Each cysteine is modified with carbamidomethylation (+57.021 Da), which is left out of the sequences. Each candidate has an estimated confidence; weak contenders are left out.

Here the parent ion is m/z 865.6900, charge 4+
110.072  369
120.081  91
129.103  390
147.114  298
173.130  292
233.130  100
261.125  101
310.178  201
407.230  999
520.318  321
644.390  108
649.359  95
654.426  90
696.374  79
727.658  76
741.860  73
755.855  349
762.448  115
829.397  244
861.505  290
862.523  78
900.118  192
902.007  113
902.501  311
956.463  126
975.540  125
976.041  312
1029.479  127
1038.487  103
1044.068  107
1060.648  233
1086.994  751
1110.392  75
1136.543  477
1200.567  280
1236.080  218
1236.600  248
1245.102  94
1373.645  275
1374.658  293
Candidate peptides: {"SIQMMRQYTSFHFASLEDVQAKVLEIPYK": 0.99}
PTMs: none
Elemental formula: C157H243N39O45S2
Monoisotopic mass: 3458.7367 Da
Mass error: -1.7 ppm
Cleavages seen: 16 of 28
Protein's organism: Homo sapiens
Precursor neutral mass: 3458.731 Da
Fragment matches:
147.114 y1 +K
310.178 y2 +Y
407.230 y3 +P
520.318 y4 +I
649.359 y5 +E
762.448 y6 +L
861.505 y7 +V
1060.648 y9 +AK
644.390 y11²⁺ +VQ
902.007 y16²⁺
975.540 y17²⁺ +F
1044.068 y18²⁺ +H
696.374 y18³⁺
1038.487 b8
1373.645 b11 +TSF
755.855 b12²⁺ +H
829.397 b13²⁺ +F
1029.479 b17²⁺
1086.994 b18²⁺ +D
1136.543 b19²⁺ +V
1200.567 b20²⁺ +Q
1236.080 b21²⁺ +A
900.118 b23³⁺ +KV
129.103 y1-H2O
956.463 b16-NH3²⁺
173.130 a2
233.130 PY-CO internal
261.125 PY internal
110.072 imm. H
120.081 imm. F
1374.658 b11 13C

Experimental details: Species sampled: Homo sapiens. Cleaved with trypsin. Precursor fragmentation: HCD.